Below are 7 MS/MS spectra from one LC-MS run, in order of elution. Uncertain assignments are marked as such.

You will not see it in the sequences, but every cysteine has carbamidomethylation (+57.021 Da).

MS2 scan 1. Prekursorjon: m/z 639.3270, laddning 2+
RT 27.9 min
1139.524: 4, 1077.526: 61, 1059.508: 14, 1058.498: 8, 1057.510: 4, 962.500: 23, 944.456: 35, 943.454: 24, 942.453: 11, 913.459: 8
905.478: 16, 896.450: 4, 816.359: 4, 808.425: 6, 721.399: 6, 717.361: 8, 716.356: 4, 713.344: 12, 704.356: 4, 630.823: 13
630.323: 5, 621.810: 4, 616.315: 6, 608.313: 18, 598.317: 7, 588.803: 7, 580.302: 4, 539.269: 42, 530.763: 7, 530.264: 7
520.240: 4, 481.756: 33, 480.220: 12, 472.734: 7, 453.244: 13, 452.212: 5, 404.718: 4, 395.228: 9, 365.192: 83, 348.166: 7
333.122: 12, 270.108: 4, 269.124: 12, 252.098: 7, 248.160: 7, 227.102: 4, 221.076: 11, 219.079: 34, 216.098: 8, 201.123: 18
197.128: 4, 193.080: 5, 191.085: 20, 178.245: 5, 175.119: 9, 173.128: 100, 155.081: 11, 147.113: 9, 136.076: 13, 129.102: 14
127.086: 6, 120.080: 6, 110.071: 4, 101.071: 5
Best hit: TVDGPSLKDW[Trp->Kynurenin]R, probability 90%
Monoisotopic mass: 1276.6412 Da; Explained intensity: 58%
Fragment annotation:
1139.524: 4 ?, 1077.526: 61 y9, 1059.508: 14 ?, 1058.498: 8 ?, 1057.510: 4 ?, 962.500: 23 y8, 944.456: 35 ?, 943.454: 24 ?, 942.453: 11 ?, 913.459: 8 b9
905.478: 16 y7, 896.450: 4 ?, 816.359: 4 ?, 808.425: 6 y6, 721.399: 6 y5, 717.361: 8 ?, 716.356: 4 ?, 713.344: 12 ?, 704.356: 4 ?, 630.823: 13 ?
630.323: 5 precursor-H2O++, 621.810: 4 ?, 616.315: 6 ?, 608.313: 18 y4, 598.317: 7 ?, 588.803: 7 y10++, 580.302: 4 ?, 539.269: 42 y9++, 530.763: 7 y9-H2O++ iso1, 530.264: 7 y9-H2O++
520.240: 4 ?, 481.756: 33 y8++, 480.220: 12 y3, 472.734: 7 ?, 453.244: 13 y7++, 452.212: 5 b5-H2O, 404.718: 4 y6++, 395.228: 9 ?, 365.192: 83 y2, 348.166: 7 y2-NH3
333.122: 12 ?, 270.108: 4 int(DGP), 269.124: 12 ?, 252.098: 7 ?, 248.160: 7 ?, 227.102: 4 ?, 221.076: 11 ?, 219.079: 34 ?, 216.098: 8 ?, 201.123: 18 b2
197.128: 4 ?, 193.080: 5 ?, 191.085: 20 ?, 178.245: 5 ?, 175.119: 9 y1, 173.128: 100 a2, 155.081: 11 int(GP), 147.113: 9 ?, 136.076: 13 ?, 129.102: 14 ?
127.086: 6 int(GP-CO), 120.080: 6 ?, 110.071: 4 ?, 101.071: 5 ?

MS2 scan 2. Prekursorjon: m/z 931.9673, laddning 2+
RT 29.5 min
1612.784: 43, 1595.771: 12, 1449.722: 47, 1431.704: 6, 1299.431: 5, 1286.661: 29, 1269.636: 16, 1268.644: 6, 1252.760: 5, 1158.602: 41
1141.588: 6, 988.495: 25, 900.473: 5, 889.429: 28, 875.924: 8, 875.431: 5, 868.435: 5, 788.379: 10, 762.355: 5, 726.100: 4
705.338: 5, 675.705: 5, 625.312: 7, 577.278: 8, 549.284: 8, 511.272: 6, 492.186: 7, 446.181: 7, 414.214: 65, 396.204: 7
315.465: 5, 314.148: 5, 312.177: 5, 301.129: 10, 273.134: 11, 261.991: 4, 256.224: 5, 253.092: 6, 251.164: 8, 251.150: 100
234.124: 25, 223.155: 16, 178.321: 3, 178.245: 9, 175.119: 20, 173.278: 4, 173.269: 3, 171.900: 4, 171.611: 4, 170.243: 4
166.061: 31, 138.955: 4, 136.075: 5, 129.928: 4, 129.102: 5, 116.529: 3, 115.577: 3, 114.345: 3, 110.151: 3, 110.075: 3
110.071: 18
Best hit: none found

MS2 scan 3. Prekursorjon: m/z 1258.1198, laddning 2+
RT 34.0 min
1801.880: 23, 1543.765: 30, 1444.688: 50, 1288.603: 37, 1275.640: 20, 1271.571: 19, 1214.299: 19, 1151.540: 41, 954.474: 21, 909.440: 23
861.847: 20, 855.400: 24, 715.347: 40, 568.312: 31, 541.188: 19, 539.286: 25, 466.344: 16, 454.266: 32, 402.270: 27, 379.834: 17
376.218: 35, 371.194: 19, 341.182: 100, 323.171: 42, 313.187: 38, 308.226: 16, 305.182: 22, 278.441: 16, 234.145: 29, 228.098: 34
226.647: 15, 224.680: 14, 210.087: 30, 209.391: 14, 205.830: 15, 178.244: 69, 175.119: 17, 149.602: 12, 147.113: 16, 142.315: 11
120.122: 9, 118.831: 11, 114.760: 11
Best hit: [Delta:H(2)C(2)]-GGSIINM[Oxidation]ASVVGVHGNAGQANYAASK, probability 90%
Monoisotopic mass: 2514.2285 Da; Explained intensity: 64%
Fragment annotation:
1801.880: 23 ?, 1543.765: 30 y16, 1444.688: 50 y15, 1288.603: 37 y13, 1275.640: 20 ?, 1271.571: 19 y13-NH3, 1214.299: 19 ?, 1151.540: 41 y12, 954.474: 21 b10-H2O, 909.440: 23 y9
861.847: 20 ?, 855.400: 24 b9-H2O, 715.347: 40 b7, 568.312: 31 b6, 541.188: 19 ?, 539.286: 25 y5, 466.344: 16 ?, 454.266: 32 b5, 402.270: 27 ?, 379.834: 17 ?
376.218: 35 y4, 371.194: 19 ?, 341.182: 100 b4, 323.171: 42 b4-H2O, 313.187: 38 a4, 308.226: 16 ?, 305.182: 22 y3, 278.441: 16 ?, 234.145: 29 y2, 228.098: 34 b3
226.647: 15 ?, 224.680: 14 ?, 210.087: 30 b3-H2O, 209.391: 14 ?, 205.830: 15 ?, 178.244: 69 ?, 175.119: 17 ?, 149.602: 12 ?, 147.113: 16 y1, 142.315: 11 ?
120.122: 9 ?, 118.831: 11 ?, 114.760: 11 ?

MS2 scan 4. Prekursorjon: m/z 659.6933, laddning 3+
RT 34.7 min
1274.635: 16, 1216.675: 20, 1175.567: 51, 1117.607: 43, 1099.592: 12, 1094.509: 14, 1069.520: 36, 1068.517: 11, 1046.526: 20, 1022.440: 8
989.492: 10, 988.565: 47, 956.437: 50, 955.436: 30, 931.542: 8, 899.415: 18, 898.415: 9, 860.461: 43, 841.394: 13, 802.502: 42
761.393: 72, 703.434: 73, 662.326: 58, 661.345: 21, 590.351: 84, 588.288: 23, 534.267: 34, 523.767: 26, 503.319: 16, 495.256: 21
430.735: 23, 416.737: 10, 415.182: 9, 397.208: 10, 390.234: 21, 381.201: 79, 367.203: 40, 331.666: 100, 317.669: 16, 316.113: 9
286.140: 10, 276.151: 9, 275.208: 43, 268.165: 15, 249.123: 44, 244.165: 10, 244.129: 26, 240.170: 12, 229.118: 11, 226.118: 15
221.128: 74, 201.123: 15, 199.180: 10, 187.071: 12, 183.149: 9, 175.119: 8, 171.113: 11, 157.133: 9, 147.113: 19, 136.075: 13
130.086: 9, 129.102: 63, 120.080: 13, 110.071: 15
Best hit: [Delta:H(2)C(2)]-IQEHQVVEGEVISIDKK, probability 70%
Fragment annotation:
1274.635: 16 b11, 1216.675: 20 y11, 1175.567: 51 b10, 1117.607: 43 y10, 1099.592: 12 y10-H2O, 1094.509: 14 ?, 1069.520: 36 ?, 1068.517: 11 ?, 1046.526: 20 b9, 1022.440: 8 ?
989.492: 10 ?, 988.565: 47 y9, 956.437: 50 ?, 955.436: 30 ?, 931.542: 8 y8, 899.415: 18 ?, 898.415: 9 ?, 860.461: 43 b7, 841.394: 13 ?, 802.502: 42 y7
761.393: 72 b6, 703.434: 73 y6, 662.326: 58 b5, 661.345: 21 ?, 590.351: 84 y5, 588.288: 23 b10++, 534.267: 34 b4, 523.767: 26 b9++, 503.319: 16 y4, 495.256: 21 b8++
430.735: 23 b7++, 416.737: 10 ?, 415.182: 9 int(VEGE), 397.208: 10 b3, 390.234: 21 y3, 381.201: 79 b6++, 367.203: 40 ?, 331.666: 100 b5++, 317.669: 16 ?, 316.113: 9 int(EGE)
286.140: 10 int(VEG), 276.151: 9 ?, 275.208: 43 y2, 268.165: 15 b2, 249.123: 44 ?, 244.165: 10 ?, 244.129: 26 int(DK), 240.170: 12 a2, 229.118: 11 int(VE), 226.118: 15 ?
221.128: 74 ?, 201.123: 15 int(IS), 199.180: 10 ?, 187.071: 12 int(EG), 183.149: 9 ?, 175.119: 8 ?, 171.113: 11 ?, 157.133: 9 ?, 147.113: 19 y1, 136.075: 13 ?
130.086: 9 y1-NH3, 129.102: 63 y1-H2O, 120.080: 13 ?, 110.071: 15 immonium H

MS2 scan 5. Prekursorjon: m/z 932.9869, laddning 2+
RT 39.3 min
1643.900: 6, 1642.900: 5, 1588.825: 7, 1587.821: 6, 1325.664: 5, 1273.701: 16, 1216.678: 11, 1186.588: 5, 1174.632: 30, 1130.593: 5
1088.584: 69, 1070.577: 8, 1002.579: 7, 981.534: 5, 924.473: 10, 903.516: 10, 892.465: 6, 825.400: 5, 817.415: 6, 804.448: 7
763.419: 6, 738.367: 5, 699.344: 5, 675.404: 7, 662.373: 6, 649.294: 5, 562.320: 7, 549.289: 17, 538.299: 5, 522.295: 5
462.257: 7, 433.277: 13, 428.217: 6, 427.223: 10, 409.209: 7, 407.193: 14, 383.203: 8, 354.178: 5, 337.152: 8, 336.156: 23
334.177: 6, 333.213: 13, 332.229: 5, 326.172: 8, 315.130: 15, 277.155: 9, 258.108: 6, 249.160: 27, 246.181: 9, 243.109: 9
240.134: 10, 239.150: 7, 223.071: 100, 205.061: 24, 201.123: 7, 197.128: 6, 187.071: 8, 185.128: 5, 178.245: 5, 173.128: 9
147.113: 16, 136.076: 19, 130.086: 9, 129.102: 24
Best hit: EALANQKPVETISESVK with a sodium ion in place of a proton (+21.982 Da); the site is not settled, probability 90%
Fragment annotation:
1643.900: 6 y15 iso1, 1642.900: 5 y15, 1588.825: 7 ?, 1587.821: 6 ?, 1325.664: 5 ?, 1273.701: 16 ?, 1216.678: 11 y11, 1186.588: 5 b11-NH3, 1174.632: 30 ?, 1130.593: 5 ?
1088.584: 69 y10, 1070.577: 8 y10-H2O, 1002.579: 7 ?, 981.534: 5 ?, 924.473: 10 precursor-NH3++, 903.516: 10 ?, 892.465: 6 y8, 825.400: 5 ?, 817.415: 6 ?, 804.448: 7 ?
763.419: 6 y7, 738.367: 5 ?, 699.344: 5 ?, 675.404: 7 ?, 662.373: 6 y6, 649.294: 5 b6, 562.320: 7 ?, 549.289: 17 y5, 538.299: 5 ?, 522.295: 5 ?
462.257: 7 y4, 433.277: 13 ?, 428.217: 6 ?, 427.223: 10 int(PVET), 409.209: 7 ?, 407.193: 14 b4, 383.203: 8 ?, 354.178: 5 ?, 337.152: 8 ?, 336.156: 23 b3
334.177: 6 ?, 333.213: 13 y3, 332.229: 5 ?, 326.172: 8 int(PVE), 315.130: 15 ?, 277.155: 9 ?, 258.108: 6 ?, 249.160: 27 ?, 246.181: 9 y2, 243.109: 9 int(NQ)
240.134: 10 ?, 239.150: 7 ?, 223.071: 100 b2, 205.061: 24 b2-H2O, 201.123: 7 int(IS), 197.128: 6 int(PV), 187.071: 8 ?, 185.128: 5 int(AL), 178.245: 5 ?, 173.128: 9 int(IS-CO)
147.113: 16 y1, 136.076: 19 ?, 130.086: 9 y1-NH3, 129.102: 24 y1-H2O

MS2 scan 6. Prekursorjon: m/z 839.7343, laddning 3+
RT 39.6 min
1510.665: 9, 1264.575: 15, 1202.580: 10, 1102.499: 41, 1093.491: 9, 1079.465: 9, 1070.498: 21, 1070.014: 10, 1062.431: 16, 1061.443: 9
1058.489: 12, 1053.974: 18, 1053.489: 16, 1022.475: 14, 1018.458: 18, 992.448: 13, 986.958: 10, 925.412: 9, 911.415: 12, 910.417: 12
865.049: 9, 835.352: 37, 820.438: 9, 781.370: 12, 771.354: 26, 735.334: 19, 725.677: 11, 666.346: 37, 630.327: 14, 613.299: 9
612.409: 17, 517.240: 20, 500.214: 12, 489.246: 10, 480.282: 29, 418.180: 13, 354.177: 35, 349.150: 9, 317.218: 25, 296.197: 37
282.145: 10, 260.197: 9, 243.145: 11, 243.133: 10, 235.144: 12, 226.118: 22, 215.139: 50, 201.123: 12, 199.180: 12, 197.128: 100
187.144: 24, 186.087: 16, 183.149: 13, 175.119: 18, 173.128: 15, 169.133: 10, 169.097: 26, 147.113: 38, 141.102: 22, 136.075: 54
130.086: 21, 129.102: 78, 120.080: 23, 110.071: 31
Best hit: ITVPAGQYIM[Oxidation]YGKFEDGEYGIK and a sodium ion in place of a proton (+21.982 Da), position not fixed by the fragments, probability 90%
Fragment annotation:
1510.665: 9 ?, 1264.575: 15 y11, 1202.580: 10 ?, 1102.499: 41 y19++, 1093.491: 9 y19-H2O++, 1079.465: 9 y9, 1070.498: 21 y19-CH4SO++, 1070.014: 10 ?, 1062.431: 16 y9-NH3, 1061.443: 9 ?
1058.489: 12 ?, 1053.974: 18 y18++, 1053.489: 16 ?, 1022.475: 14 ?, 1018.458: 18 y17++, 992.448: 13 ?, 986.958: 10 ?, 925.412: 9 ?, 911.415: 12 ?, 910.417: 12 ?
865.049: 9 ?, 835.352: 37 ?, 820.438: 9 ?, 781.370: 12 y7, 771.354: 26 ?, 735.334: 19 y19+++, 725.677: 11 ?, 666.346: 37 y6, 630.327: 14 int(PAGQYI), 613.299: 9 ?
612.409: 17 ?, 517.240: 20 int(PAGQY), 500.214: 12 ?, 489.246: 10 ?, 480.282: 29 y4, 418.180: 13 ?, 354.177: 35 int(PAGQ), 349.150: 9 int(GQY), 317.218: 25 y3, 296.197: 37 b3-H2O
282.145: 10 ?, 260.197: 9 y2, 243.145: 11 ?, 243.133: 10 ?, 235.144: 12 ?, 226.118: 22 int(PAG), 215.139: 50 b2, 201.123: 12 int(TV), 199.180: 12 ?, 197.128: 100 b2-H2O
187.144: 24 a2, 186.087: 16 int(GQ), 183.149: 13 ?, 175.119: 18 ?, 173.128: 15 int(TV-CO), 169.133: 10 ?, 169.097: 26 int(PA), 147.113: 38 y1, 141.102: 22 int(PA-CO), 136.075: 54 immonium Y
130.086: 21 y1-NH3, 129.102: 78 y1-H2O, 120.080: 23 immonium F, 110.071: 31 ?

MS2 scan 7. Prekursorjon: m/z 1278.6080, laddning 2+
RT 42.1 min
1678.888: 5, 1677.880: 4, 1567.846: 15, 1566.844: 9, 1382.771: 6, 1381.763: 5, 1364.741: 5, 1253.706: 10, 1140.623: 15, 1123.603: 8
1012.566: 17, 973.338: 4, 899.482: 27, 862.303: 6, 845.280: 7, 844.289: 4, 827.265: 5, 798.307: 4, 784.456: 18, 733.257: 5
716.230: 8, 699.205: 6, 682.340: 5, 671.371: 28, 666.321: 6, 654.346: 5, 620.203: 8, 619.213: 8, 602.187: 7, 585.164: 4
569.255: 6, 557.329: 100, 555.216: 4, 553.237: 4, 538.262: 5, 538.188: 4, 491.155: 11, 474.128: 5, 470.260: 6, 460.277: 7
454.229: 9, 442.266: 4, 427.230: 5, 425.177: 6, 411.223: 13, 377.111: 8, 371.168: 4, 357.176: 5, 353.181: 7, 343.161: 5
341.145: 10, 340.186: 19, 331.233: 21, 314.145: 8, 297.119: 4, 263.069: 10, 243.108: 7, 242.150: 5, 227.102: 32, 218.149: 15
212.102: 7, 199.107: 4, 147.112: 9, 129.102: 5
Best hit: M[Oxidation]DNNQNQ[Deamidated]QGQQLQIDLNPEIAK, probability 70% / M[Oxidation]DNNQNQQGQQLQIDLNPEIAK as its M+1 isotope, probability 20%
Fragment annotation (best match):
1678.888: 5 y15-NH3 iso1, 1677.880: 4 y15-NH3, 1567.846: 15 y14 iso1, 1566.844: 9 y14, 1382.771: 6 y12 iso1, 1381.763: 5 y12, 1364.741: 5 y12-NH3, 1253.706: 10 y11, 1140.623: 15 y10, 1123.603: 8 y10-NH3
1012.566: 17 y9, 973.338: 4 b8-NH3, 899.482: 27 y8, 862.303: 6 b7, 845.280: 7 b7-NH3, 844.289: 4 b7-H2O, 827.265: 5 ?, 798.307: 4 ?, 784.456: 18 y7, 733.257: 5 b6
716.230: 8 b6-NH3, 699.205: 6 ?, 682.340: 5 ?, 671.371: 28 y6, 666.321: 6 ?, 654.346: 5 y6-NH3, 620.203: 8 ?, 619.213: 8 b5, 602.187: 7 b5-NH3, 585.164: 4 ?
569.255: 6 ?, 557.329: 100 y5, 555.216: 4 b5-CH4SO, 553.237: 4 ?, 538.262: 5 ?, 538.188: 4 ?, 491.155: 11 b4, 474.128: 5 b4-NH3, 470.260: 6 int(LQID), 460.277: 7 y4
454.229: 9 int(LNPE), 442.266: 4 y4-H2O, 427.230: 5 int(GQQL), 425.177: 6 ?, 411.223: 13 int(PEIA), 377.111: 8 b3, 371.168: 4 ?, 357.176: 5 int(QID), 353.181: 7 ?, 343.161: 5 int(DLN)
341.145: 10 int(NPE), 340.186: 19 int(PEI), 331.233: 21 y3, 314.145: 8 int(QGQ), 297.119: 4 ?, 263.069: 10 b2, 243.108: 7 int(NQ), 242.150: 5 int(QL), 227.102: 32 int(PE), 218.149: 15 y2
212.102: 7 int(NP), 199.107: 4 int(PE-CO), 147.112: 9 y1, 129.102: 5 y1-H2O

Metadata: Organism(s): Prevotella intermedia ATCC 25611 = DSM 20706. Sample details: strain: ATCC 25611; medium: brain-heart infusion and tryptic soy broth with hemin, vitamin K and cysteine; time: 24 h growth. Enzyme used for proteolysis: trypsin. Analysis was carried out on Orbitrap Fusion Lumos.